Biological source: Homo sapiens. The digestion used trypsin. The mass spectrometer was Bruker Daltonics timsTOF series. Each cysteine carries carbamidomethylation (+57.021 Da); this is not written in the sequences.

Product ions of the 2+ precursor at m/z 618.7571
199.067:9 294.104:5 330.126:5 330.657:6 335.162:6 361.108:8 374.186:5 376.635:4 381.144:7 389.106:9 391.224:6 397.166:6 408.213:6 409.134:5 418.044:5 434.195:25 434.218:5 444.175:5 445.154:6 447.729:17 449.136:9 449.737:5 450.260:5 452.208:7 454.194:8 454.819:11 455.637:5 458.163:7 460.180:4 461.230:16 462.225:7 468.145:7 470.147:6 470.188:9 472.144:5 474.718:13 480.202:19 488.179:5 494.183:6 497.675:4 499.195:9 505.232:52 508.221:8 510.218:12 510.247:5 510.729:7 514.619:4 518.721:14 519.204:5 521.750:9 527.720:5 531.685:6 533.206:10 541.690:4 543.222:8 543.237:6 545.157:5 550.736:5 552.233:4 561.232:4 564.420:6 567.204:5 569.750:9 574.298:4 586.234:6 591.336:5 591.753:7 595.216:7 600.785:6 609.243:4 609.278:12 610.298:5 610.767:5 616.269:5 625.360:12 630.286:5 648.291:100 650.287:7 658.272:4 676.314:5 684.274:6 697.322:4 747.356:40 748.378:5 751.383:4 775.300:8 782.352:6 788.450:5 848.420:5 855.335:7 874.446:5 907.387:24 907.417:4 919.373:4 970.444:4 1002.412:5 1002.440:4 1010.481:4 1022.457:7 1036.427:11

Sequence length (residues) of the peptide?
11 residues long.

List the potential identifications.
EAECVE(me)ADSGR [high]

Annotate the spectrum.
- 330.126: b3
- 374.186: y7(2+)
- 434.195: y4
- 454.194: y8(2+)
- 460.180: internal AECV
- 472.144: b4-H2O
- 505.232: y5
- 518.721: y9(2+)
- 630.286: y6-H2O
- 648.291: y6
- 747.356: y7
- 907.387: y8
- 1036.427: y9